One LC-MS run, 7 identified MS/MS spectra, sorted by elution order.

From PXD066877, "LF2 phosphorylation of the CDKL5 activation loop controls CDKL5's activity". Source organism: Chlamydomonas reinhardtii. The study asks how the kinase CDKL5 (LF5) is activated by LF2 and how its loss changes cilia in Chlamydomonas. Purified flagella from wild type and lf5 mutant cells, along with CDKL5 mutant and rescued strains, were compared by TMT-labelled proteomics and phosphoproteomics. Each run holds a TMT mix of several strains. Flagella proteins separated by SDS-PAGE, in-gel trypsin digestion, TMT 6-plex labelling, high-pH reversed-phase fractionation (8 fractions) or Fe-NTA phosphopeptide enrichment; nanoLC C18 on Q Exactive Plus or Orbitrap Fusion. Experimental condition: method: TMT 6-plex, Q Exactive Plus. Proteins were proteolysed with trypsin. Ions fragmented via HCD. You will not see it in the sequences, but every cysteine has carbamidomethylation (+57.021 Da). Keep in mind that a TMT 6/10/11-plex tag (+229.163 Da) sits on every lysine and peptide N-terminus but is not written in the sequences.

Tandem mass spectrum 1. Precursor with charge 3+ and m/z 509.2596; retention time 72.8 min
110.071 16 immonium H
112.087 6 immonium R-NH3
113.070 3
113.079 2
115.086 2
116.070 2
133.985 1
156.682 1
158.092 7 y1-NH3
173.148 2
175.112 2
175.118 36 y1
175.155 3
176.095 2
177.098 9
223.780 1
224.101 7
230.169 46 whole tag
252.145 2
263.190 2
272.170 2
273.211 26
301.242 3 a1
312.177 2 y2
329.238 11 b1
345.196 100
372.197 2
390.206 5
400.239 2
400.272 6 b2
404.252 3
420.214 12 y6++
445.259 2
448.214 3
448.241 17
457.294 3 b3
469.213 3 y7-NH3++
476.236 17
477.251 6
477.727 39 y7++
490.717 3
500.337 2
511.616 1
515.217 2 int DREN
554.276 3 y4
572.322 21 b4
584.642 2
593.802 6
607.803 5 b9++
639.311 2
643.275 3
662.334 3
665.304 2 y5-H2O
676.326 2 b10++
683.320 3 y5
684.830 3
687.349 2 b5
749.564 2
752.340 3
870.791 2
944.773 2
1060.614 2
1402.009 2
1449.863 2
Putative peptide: VAGDDRENQHR, 0.99
Chemical formula: C58[13C]4H101N22[15N]O22 | Intensity explained: 46% | Bonds covered: 9 of 10 | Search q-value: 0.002 | Order not fixed by the main ion series: N8-Q9

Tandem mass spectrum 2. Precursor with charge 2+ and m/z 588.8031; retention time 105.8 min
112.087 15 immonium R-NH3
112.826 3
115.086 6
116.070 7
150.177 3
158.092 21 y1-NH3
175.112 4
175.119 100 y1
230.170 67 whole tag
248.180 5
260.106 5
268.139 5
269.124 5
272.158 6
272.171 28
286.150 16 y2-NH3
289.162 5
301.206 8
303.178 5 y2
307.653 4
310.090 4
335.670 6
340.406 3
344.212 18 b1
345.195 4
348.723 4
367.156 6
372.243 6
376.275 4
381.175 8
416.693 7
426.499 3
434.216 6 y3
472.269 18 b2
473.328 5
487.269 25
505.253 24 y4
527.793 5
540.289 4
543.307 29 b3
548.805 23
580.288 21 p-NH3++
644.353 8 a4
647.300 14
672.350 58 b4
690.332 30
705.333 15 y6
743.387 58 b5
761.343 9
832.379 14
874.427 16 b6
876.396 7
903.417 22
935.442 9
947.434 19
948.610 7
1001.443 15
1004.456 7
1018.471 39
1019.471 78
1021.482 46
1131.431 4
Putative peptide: NQAEAMQR, 0.99
Chemical formula: C44[13C]4H82N15[15N]O16S | Intensity explained: 48% | Bonds covered: 7 of 7 | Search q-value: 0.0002 | Order not fixed by the main ion series: none

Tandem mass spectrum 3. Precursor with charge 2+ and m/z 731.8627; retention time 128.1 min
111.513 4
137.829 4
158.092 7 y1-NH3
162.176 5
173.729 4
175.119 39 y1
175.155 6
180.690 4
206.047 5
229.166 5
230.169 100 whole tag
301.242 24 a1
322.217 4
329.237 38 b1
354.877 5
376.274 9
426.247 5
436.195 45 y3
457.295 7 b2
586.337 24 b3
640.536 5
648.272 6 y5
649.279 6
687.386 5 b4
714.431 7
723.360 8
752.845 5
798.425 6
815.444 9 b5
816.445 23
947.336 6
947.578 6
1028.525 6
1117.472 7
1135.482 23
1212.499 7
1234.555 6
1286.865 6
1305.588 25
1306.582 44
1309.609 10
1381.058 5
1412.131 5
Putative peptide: VQETQPDCTR, 0.99
Chemical formula: C56[13C]4H100N17[15N]O22S | Intensity explained: 52% | Bonds covered: 7 of 9 | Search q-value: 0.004 | Order not fixed by the main ion series: P6-D7, C8-T9

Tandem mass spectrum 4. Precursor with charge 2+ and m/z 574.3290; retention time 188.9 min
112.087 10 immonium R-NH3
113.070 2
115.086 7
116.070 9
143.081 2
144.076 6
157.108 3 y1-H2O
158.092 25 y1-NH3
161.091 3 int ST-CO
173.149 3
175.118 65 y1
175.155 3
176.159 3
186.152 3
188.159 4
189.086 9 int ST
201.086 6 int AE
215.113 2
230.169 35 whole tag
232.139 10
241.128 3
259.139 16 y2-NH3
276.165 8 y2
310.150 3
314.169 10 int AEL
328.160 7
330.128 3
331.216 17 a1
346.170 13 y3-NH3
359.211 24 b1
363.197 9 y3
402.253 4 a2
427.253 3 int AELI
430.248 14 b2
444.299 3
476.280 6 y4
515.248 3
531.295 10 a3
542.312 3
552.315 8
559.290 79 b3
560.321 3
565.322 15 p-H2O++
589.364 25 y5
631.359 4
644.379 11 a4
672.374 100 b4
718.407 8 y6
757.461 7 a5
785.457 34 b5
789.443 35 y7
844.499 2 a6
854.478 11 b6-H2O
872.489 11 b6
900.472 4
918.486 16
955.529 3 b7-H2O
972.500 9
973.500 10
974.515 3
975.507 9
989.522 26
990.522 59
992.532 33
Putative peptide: EAELISTR, 0.99
Chemical formula: C46[13C]4H87N12[15N]O17 | Intensity explained: 71% | Bonds covered: 7 of 7 | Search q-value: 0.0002 | Order not fixed by the main ion series: none

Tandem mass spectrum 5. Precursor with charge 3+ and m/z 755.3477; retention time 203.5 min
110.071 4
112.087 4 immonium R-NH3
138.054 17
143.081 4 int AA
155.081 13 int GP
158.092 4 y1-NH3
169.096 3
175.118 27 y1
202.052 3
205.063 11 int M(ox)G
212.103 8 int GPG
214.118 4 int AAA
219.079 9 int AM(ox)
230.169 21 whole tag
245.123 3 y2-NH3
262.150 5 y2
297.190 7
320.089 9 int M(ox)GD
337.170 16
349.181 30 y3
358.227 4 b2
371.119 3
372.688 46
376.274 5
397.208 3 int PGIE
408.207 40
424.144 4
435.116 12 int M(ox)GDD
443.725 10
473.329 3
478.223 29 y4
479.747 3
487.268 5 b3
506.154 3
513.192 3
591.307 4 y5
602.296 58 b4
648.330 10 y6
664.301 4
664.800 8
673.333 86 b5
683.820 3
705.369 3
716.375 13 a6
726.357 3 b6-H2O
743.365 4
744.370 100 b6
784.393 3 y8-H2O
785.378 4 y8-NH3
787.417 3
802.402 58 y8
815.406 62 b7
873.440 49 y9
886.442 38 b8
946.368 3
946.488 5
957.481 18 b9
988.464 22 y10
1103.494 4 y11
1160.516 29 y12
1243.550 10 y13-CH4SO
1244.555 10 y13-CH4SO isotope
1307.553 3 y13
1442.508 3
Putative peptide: GAEDAAAAAM(ox)GDDAGPGIESSR, 0.99
Chemical formula: C87[13C]4H147N26[15N]O38S | Intensity explained: 80% | Bonds covered: 19 of 21 | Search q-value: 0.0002 | Order not fixed by the main ion series: G1-A2, G15-P16

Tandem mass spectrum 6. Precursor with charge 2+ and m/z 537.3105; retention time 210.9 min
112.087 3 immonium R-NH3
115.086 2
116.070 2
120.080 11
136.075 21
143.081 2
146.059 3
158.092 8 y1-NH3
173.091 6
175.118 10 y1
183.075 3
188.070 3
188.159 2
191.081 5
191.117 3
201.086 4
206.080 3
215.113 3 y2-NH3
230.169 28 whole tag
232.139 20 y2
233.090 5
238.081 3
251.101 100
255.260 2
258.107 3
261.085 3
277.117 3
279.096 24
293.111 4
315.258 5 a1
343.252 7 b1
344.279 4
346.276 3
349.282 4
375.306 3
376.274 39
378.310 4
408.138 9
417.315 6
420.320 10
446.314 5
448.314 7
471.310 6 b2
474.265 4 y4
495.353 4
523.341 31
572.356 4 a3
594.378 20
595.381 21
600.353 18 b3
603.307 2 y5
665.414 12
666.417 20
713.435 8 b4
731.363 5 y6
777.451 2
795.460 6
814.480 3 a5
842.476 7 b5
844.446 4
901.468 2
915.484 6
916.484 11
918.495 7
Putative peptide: LQELEGR, 0.99
Chemical formula: C43[13C]4H81N12[15N]O15 | Intensity explained: 24% | Bonds covered: 6 of 6 | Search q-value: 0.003 | Order not fixed by the main ion series: none

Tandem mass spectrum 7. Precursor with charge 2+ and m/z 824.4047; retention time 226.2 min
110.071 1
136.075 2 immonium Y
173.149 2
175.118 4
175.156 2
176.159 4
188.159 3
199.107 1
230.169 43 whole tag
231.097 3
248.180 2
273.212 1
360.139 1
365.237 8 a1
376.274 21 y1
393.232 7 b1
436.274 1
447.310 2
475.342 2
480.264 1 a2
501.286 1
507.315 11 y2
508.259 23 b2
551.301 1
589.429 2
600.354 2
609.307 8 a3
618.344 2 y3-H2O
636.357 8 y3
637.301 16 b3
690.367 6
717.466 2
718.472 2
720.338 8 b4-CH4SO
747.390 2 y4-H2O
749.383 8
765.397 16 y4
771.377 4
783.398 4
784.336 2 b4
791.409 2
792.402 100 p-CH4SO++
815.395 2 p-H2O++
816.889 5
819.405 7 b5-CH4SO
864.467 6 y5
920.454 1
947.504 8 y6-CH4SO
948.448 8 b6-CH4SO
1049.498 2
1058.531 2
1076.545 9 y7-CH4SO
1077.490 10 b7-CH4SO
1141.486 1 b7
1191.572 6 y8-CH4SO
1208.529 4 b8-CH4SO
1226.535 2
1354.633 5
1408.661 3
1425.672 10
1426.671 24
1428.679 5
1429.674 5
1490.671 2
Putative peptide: YDEM(ox)VEEMK, 0.99
Chemical formula: C65[13C]8H116N12[15N]2O24S2 | Intensity explained: 72% | Bonds covered: 8 of 8 | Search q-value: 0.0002 | Order not fixed by the main ion series: none